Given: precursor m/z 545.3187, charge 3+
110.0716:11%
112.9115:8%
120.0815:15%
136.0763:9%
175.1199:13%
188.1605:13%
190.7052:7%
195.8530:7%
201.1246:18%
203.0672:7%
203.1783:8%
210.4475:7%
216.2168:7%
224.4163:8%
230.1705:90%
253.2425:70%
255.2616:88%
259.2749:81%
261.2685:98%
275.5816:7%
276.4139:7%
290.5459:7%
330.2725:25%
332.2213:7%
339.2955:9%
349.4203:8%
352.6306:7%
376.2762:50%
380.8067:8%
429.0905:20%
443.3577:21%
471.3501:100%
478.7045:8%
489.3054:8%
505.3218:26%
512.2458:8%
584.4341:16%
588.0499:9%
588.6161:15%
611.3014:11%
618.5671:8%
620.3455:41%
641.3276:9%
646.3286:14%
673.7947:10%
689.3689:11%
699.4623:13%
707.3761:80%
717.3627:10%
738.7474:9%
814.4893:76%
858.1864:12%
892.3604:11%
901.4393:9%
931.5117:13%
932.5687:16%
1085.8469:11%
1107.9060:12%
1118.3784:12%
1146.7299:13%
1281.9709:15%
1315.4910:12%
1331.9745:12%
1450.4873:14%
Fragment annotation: 471.3501 b2, 230.1705 whole tag, 707.3761 y4, 814.4893 b5, 376.2762 y1, 620.3455 y3, 505.3218 y2, 330.2725 a1, 443.3577 a2, 584.4341 b3, 699.4623 b4, 689.3689 y4-H2O
Leading candidate: K[TMT6plex]IIDDLSDEK[TMT6plex] - 99%
Modifications: a TMT 6/10/11-plex tag on K1 and a TMT 6/10/11-plex tag on K10
Formula: C66[13C]8H126N14[15N]2O24
Theoretical neutral mass: 1632.9340 Da
Mass error: +0.2 ppm
Explained intensity: 40%
Cleavages seen: 8 of 9
Order taken from the database: K1-I2

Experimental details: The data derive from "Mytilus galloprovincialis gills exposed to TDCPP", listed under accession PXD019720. The sample was prepared from Mytilus galloprovincialis. Sample details: run type: fraction series; material: gills; mixed conditions: control, solvent control (acetone) and TDCPP 10 µg/L at 7 and 28 days; extract: high pH reversed-phase peptide fraction; fraction: fraction 3. Digestion was done with trypsin. Instrument: LTQ Orbitrap Elite.